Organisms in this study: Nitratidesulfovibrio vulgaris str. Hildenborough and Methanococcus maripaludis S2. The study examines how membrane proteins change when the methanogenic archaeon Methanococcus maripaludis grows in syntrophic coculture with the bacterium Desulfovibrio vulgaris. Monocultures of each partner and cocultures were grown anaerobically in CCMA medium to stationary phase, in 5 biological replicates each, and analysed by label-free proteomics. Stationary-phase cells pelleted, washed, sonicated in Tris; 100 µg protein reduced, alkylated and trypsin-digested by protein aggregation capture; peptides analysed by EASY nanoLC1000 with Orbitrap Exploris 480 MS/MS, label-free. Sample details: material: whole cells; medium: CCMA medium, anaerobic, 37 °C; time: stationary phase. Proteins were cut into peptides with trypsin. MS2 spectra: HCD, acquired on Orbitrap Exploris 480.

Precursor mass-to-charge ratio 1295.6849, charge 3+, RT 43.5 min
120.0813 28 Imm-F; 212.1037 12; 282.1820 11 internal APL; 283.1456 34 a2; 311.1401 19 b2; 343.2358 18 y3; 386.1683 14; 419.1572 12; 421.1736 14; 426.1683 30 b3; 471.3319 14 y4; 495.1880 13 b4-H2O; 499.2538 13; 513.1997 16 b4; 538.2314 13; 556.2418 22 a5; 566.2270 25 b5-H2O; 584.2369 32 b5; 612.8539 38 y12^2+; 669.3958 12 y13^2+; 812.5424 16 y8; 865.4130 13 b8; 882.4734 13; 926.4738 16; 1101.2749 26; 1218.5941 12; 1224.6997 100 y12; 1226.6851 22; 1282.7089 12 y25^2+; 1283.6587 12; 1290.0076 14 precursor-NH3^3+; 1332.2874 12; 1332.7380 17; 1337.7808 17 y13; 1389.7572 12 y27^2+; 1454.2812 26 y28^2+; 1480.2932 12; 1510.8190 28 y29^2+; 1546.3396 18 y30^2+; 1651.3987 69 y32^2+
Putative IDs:
* FYDSAPLAIEDVLNGRIDAAGMDILPAEDAAAKKPVK | 90%
Elemental formula: C173H278N44O55S | Matched intensity: 74% | Bonds covered: 14 of 36 | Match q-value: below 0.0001 | Source protein: Amino acid ABC transporter, periplasmic amino acid-binding protein (DVU_0386, Q72F29) | Position in protein: 163-199 | Residues whose order the peaks leave open: F1-Y2, P6-L7, D11-V12, L13-I24, P26-D29, A30-K33, P35-K37